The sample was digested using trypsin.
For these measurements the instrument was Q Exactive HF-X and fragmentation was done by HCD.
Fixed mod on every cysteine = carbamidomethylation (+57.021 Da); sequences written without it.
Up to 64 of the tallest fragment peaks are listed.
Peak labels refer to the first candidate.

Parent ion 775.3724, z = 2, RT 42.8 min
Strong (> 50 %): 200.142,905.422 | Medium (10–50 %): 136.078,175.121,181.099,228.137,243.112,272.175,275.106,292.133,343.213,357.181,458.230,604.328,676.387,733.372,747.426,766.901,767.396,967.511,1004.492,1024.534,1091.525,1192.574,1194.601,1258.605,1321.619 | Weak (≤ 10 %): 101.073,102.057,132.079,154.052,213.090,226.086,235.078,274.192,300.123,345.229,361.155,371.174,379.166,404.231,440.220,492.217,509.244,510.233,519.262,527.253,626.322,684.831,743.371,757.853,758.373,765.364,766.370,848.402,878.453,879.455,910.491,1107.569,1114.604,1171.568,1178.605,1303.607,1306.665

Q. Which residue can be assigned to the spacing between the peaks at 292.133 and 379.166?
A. For a gap of 87.033, the match is serine (S), with residue mass 87.032.

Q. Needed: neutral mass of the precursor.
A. M = (m/z − 1.00728) × 2 = 1548.730 Da.

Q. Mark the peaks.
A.
m/z 175.121: y1 +R
m/z 274.192: y2 +V
m/z 345.229: y3 +A
m/z 676.387: y6 +PSF
m/z 747.426: y7 +A
m/z 910.491: y8 +Y
m/z 967.511: y9 +G
m/z 1024.534: y10 +G
m/z 1171.568: y11 +M[Oxidation]
m/z 1258.605: y12 +S
m/z 292.133: b2 +YQ
m/z 379.166: b3 +S
m/z 1107.569: y11-CH4SO
m/z 1194.601: y12-CH4SO
m/z 684.831: y13-H2O++
m/z 275.106: b2-NH3
m/z 361.155: b3-H2O
m/z 743.371: prec-CH4SO++
m/z 766.370: prec-H2O++
m/z 101.073: imm(Q)
m/z 136.078: imm(Y)

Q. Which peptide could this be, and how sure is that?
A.
  YQSM[Oxidation]GGYAPSFAVR, 99%

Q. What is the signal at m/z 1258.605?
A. The ion at m/z 1258.605 is y12, corresponding to the last 12 residues (SMGGYAPSFAVR), charge 1+.

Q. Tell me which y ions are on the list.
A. y1, y2, y3, y6, y7, y8, y9, y10, y11 and y12.

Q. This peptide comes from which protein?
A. NlpC/P60 family protein (RAK27_03750, A0AAW9JR37, Carnobacterium maltaromaticum), residues 381 to 394.

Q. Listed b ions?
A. b2 and b3.